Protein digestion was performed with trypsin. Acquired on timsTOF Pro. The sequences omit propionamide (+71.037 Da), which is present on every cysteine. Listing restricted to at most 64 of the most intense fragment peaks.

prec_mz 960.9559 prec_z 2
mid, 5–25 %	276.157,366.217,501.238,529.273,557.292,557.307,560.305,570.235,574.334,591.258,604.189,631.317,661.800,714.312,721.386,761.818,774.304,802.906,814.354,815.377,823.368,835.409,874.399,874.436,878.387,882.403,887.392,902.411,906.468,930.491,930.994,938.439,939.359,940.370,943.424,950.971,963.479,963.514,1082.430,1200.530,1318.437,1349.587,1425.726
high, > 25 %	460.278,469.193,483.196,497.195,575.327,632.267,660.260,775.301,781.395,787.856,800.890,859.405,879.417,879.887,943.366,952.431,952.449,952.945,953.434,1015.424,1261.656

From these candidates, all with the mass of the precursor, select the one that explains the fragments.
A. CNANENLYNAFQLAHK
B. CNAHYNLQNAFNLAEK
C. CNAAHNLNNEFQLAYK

Result: B, CNAHYNLQNAFNLAEK.

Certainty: confident
Ion assignments: {"y(2)": 276.157, "y(4)": 460.278, "b(4)": 497.195, "y(5)-NH3": 557.292, "a(5)": 632.267, "b(5)": 660.260, "y(6)": 721.386, "b(6)": 774.304, "y(13) 2+": 781.395, "b(13) 2+": 787.856, "b(14) 2+": 823.368, "b(7)": 887.392, "y(8)": 906.468, "parent-NH3 2+": 952.449, "parent-NH3 2+ M+1": 952.945, "b(8)": 1015.424, "b(10)": 1200.530, "y(11)": 1261.656}